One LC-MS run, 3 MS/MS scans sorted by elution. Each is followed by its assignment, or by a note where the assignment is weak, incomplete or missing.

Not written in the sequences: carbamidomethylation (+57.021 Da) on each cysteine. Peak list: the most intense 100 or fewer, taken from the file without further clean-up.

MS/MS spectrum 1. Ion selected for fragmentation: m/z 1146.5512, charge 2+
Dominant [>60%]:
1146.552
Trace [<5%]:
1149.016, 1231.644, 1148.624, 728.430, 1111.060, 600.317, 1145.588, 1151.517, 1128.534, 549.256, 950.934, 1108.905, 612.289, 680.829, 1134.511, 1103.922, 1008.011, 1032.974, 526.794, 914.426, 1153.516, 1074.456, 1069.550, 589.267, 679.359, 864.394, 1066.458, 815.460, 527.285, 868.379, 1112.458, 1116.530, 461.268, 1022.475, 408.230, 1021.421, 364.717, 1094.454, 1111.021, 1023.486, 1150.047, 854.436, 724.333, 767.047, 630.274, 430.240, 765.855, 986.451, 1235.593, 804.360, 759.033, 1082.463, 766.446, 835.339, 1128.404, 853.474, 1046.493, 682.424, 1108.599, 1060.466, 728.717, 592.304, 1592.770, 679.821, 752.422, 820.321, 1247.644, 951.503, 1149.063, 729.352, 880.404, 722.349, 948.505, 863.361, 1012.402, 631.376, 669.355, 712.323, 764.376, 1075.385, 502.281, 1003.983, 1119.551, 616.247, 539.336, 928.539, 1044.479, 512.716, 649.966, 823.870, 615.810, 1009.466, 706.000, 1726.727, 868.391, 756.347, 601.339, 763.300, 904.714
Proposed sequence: unknown

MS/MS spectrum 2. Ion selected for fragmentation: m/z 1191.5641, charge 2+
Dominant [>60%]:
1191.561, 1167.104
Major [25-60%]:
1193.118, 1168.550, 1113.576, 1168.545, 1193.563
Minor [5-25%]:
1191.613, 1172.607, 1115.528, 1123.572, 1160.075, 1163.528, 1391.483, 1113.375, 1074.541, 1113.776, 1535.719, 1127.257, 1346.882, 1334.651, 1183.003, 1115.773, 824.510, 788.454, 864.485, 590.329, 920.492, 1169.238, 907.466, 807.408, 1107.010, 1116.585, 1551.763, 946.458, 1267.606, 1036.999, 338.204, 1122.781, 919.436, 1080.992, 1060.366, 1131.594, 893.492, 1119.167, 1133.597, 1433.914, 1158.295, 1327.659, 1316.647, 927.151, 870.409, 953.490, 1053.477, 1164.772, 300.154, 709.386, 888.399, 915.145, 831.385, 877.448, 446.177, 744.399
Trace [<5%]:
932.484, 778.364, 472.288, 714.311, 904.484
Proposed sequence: DLSDLTGEGNIESMLSVEM(ox)GLR
Certainty: weak
Peak assignments:
  807.408 y7
  831.385 b8
  888.399 b9
  920.492 y8
  1115.528 b11
  1191.561 parent++
  1267.606 y11
  1551.763 y14

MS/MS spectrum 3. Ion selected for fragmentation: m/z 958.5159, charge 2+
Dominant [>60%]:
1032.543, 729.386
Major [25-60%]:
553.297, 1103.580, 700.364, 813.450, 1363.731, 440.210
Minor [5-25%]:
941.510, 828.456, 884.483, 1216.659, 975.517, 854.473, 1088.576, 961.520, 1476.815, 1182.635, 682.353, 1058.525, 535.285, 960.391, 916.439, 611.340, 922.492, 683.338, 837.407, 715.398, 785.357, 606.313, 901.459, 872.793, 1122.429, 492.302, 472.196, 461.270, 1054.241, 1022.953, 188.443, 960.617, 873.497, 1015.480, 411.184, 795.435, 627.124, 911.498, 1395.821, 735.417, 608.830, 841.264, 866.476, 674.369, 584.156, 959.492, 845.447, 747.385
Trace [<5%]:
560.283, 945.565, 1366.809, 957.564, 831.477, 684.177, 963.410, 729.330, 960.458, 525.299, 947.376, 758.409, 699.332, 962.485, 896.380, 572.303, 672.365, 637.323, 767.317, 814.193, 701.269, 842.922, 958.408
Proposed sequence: unknown

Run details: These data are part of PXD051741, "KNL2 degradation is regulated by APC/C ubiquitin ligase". The sample analysed here came from Arabidopsis thaliana. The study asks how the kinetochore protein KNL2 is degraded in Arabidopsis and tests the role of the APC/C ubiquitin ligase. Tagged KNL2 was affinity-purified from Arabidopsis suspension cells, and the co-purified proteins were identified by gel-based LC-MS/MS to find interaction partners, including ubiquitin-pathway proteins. Conditions of this sample: extract: IgG bead affinity purification, in-gel tryptic digest. Digestion was done with trypsin. The measurements were made on maXis.